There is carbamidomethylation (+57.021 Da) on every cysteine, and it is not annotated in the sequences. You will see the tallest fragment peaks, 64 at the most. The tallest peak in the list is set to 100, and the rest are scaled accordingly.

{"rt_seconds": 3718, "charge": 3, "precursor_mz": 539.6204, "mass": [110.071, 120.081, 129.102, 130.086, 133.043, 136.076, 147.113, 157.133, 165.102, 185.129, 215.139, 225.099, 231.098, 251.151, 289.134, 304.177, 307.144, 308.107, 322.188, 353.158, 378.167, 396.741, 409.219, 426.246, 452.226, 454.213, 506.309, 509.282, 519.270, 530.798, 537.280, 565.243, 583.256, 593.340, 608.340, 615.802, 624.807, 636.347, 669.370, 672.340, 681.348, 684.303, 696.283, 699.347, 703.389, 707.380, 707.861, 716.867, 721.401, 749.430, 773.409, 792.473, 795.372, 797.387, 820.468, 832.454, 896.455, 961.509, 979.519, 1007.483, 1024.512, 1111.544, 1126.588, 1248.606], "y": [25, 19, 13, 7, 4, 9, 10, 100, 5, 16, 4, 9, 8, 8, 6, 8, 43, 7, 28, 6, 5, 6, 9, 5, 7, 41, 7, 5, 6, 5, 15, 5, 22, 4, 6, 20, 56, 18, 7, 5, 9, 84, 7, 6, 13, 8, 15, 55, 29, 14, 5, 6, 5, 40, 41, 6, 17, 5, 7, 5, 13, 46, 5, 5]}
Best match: AIALHSQVITEFCK
ID confidence: 0.99
Alternatives: none
Elemental formula: C72H117N19O21S
Monoisotopic mass: 1615.8392 Da
Mass error: +0.1 ppm
Explained intensity: 85%
Cleavages seen: 13 of 13
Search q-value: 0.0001
Protein match: Protein PROTON GRADIENT REGULATION 5 (KIW84_063419, A0A9D5A785)
Organism: Pisum sativum
Marked peaks:
  110.071 H immonium
  120.081 F immonium
  129.102 y1-H2O+
  130.086 y1-NH3+
  133.043 C(cam) immonium
  147.113 y1+
  157.133 a2+
  185.129 b2+
  215.139 internal IT
  225.099 internal HS
  231.098 internal TE
  251.151 internal LH
  289.134 y2-H2O+
  307.144 y2+
  308.107 internal FC
  322.188 internal ALH
  353.158 internal HSQ
  378.167 internal TEF
  409.219 internal ALHS
  452.226 internal HSQV
  454.213 y3+
  506.309 b5+
  565.243 y4-H2O+
  583.256 y4+
  593.340 b6+
  615.802 y10-H2O++
  624.807 y10++
  672.340 y11-H2O++
  681.348 y11++
  684.303 y5+
  703.389 b7-H2O+
  707.861 y12-H2O++
  716.867 y12++
  721.401 b7+
  773.409 y13++
  792.473 a8+
  797.387 y6+
  820.468 b8+
  896.455 y7+
  1007.483 y8-NH3+
  1024.512 y8+
  1111.544 y9+
  1248.606 y10+

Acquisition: The biological source of the sample is Lathyrus oleraceus. The protein sample was treated with trypsin for digestion. The experiment used Orbitrap Eclipse as its mass spectrometer.